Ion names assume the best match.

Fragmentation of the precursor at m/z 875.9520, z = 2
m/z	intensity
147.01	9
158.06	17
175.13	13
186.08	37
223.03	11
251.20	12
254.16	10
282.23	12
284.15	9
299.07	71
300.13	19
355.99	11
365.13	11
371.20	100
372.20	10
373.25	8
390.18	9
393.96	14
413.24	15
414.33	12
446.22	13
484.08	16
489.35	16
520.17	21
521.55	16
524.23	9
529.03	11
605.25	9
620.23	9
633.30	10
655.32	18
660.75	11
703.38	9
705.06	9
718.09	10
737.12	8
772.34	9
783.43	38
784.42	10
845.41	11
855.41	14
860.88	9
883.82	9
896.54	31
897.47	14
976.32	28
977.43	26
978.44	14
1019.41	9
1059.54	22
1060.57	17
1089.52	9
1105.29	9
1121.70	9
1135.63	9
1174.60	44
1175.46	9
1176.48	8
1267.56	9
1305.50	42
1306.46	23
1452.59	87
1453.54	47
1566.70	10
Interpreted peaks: 175.13 [y(1)], 371.20 [y(3)], 655.32 [y(6)], 783.43 [y(7)], 896.54 [y(8)], 1059.54 [y(9)], 1174.60 [y(10)], 1305.50 [y(11)], 1452.59 [y(12)], 186.08 [b(2)], 299.07 [b(3)], 446.22 [b(4)], 855.41 [b(7)], 1267.56 [b(11)], 524.23 [y(5)-NH3], 282.23 [b(3)-NH3], 158.06 [a(2) or y(1)-NH3], 372.20 [y(3) isotope], 784.42 [y(7) isotope], 897.47 [y(8) isotope], 1060.57 [y(9) isotope], 1175.46 [y(10) isotope], 1306.46 [y(11) isotope], 1453.54 [y(12) isotope]
Top candidate: NAIFMDYLQNGIPVR
P(correct): 99%
Mods: none
Chemical formula: C79H123N21O22S
Calculated monoisotopic mass: 1749.8872 Da

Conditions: Species of origin: Filifactor alocis. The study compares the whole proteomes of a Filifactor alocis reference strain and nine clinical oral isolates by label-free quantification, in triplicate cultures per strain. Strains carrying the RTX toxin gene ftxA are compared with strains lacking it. Sample details: material: cells; medium: fastidious anaerobe agar; time: 3 days; extract: tryptic digest (PreOmics iST). Digestion protease: trypsin. Spectra were acquired by HCD fragmentation; the instrument was Orbitrap Fusion. Low-resolution MS/MS; allow 0.5 m/z on fragment masses.